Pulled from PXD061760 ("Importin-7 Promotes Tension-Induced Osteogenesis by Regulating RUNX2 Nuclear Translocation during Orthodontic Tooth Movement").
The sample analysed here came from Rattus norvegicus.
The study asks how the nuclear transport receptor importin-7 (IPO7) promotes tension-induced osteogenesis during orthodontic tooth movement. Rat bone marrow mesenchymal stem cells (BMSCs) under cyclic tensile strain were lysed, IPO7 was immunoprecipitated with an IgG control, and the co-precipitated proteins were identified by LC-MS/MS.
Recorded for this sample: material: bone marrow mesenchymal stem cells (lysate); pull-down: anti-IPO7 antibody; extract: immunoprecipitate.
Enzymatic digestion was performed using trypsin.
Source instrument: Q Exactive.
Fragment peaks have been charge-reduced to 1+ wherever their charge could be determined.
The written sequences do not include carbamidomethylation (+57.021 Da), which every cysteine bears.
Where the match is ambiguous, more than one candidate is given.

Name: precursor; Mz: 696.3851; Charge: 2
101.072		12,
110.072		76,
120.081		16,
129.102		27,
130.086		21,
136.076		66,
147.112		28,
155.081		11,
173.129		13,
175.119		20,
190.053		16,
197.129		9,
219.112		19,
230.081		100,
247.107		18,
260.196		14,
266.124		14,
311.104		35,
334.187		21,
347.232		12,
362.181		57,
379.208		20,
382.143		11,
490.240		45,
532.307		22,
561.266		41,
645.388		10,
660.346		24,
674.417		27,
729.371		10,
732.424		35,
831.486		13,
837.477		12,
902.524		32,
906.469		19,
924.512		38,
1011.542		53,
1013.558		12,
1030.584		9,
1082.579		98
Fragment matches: 101.072 imm. Q | 110.072 imm. H | 129.102 y1-H2O | 130.086 y1-NH3 | 147.112 y1 | 197.129 a2 | 260.196 y2 | 334.187 a3 | 347.232 y3 | 362.181 b3 | 379.208 int(LHQ) | 490.240 b4 | 532.307 y5 | 645.388 y6 | 660.346 b6 | 729.371 b7-H2O | 732.424 y7 | 831.486 y8 | 902.524 y9 | 1013.558 y10-NH3 | 1030.584 y10
Sequence: [-17.0265]-QLHQAVSIGQSLK
Certainty: 0.99
Modifications: cyclisation to pyroglutamate on the N-terminus; Formula: C61H102N18O19; Intensity explained: 45%; Bond coverage: 9 of 12; Protein's organism: Rattus norvegicus; Measured neutral mass: 1390.756 Da; Order not fixed by the main ion series: Q1-H3, G9-Q10